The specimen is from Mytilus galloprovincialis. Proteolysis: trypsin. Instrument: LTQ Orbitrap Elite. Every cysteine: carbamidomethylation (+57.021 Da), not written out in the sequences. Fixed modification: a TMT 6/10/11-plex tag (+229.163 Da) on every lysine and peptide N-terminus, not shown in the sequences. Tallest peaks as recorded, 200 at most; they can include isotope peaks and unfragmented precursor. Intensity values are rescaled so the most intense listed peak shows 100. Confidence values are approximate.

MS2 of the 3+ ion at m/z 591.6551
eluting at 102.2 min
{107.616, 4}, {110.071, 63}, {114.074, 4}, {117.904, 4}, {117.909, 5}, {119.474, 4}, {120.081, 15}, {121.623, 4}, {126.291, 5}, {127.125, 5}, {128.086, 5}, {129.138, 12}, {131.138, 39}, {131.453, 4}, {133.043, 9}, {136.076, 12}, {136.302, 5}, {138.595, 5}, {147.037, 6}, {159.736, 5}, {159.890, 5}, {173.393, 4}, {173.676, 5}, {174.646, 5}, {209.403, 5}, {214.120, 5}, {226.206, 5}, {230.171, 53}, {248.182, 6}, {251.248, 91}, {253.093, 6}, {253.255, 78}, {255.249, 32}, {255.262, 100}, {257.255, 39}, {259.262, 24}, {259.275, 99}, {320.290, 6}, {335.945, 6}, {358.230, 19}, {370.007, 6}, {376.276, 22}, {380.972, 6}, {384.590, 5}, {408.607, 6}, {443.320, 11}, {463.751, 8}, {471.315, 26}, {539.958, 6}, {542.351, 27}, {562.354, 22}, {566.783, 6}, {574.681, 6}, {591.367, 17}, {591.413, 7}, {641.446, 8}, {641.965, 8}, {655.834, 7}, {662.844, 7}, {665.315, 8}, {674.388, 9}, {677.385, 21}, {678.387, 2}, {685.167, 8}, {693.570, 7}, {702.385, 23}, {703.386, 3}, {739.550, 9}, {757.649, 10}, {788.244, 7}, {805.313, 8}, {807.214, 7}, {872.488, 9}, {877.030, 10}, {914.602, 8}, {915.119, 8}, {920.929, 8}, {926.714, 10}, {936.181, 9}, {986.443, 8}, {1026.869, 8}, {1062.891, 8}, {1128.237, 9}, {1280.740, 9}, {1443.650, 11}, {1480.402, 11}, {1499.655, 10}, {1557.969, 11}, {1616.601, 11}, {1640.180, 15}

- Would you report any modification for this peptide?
  None.

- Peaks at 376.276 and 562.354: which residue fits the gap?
  The spacing of 186.078 matches tryptophan (W), whose residue mass is 186.079.

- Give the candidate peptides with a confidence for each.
  GAIACLGSHDWK 99%

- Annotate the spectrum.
  110.071 imm H | 127.125 reporter ion | 129.138 reporter ion | 131.138 reporter ion | 133.043 imm C(cam) | 230.171 intact tag | 358.230 b(2) | 376.276 y(1) | 443.320 a(3) | 471.315 b(3) | 542.351 b(4) | 562.354 y(2) | 674.388 a(5) | 677.385 y(3) | 678.387 y(3) 13C | 702.385 b(5) | 703.386 b(5) 13C | 872.488 b(7)

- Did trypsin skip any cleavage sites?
  Zero.